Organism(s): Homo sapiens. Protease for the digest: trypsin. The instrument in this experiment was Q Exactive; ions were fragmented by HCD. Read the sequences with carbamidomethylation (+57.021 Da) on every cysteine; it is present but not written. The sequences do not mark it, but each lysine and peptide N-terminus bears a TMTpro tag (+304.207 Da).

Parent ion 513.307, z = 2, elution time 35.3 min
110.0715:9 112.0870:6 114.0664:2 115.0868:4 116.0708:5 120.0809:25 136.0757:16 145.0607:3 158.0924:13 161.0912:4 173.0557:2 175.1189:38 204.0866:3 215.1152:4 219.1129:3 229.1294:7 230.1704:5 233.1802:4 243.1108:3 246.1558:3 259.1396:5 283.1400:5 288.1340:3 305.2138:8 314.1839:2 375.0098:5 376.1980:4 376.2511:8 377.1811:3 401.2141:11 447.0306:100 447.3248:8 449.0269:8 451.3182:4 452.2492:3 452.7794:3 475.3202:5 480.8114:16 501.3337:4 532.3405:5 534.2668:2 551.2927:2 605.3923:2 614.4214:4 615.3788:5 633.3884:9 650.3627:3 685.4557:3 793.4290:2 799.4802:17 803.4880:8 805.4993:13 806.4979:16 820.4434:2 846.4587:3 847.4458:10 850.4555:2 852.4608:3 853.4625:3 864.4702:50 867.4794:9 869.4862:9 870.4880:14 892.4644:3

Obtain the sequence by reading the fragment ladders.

The precursor is at m/z 513.307, its charge is 2+, and its neutral mass is 1024.599 Da.

y-ion ladder, read starting at the C-terminus, from H2O plus a proton (19.018):
y1 175.1189: +156.1011 = R
y2 246.1558: +71.0369 = A
y? 551.2927: +305.1369 = an unassigned stretch
y? 650.3627: +99.0700 = V
Delta (MH+ - last y): 375.24 = A with the terminal +304.21

b-ion ladder, read starting at the N-terminus, from a single proton (1.007):
b1 376.2511: +375.2438 = A with the terminal +304.21
b2 475.3202: +99.0691 = V
b3 532.3405: +57.0203 = G
b4 633.3884: +101.0479 = T
Difference between MH+ less water and the last b ion: 374.21 = an unassigned stretch

b 633.3884 plus y 246.1558 differs from the neutral mass plus two protons by 147.07 = F

The sequence assigned to this spectrum is AVGTFAR, and its computed mass is 1024.599 Da.

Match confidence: 99%
Ions assigned: y(1) = 175.1189, y(2) = 246.1558, y(5) = 551.2927, y(6) = 650.3627, b(1) = 376.2511, b(2) = 475.3202, b(3) = 532.3405, b(4) = 633.3884, y(1)-NH3 = 158.0924, y(2)-NH3 = 229.1294, y(3)-NH3 = 376.1980, y(5)-NH3 = 534.2668, b(4)-H2O = 615.3788, a(2) = 447.3248, a(4) = 605.3923, GTFA internal = 377.1811, Imm-R-NH3 = 112.0870, Imm-F = 120.0809, whole tag = 305.2138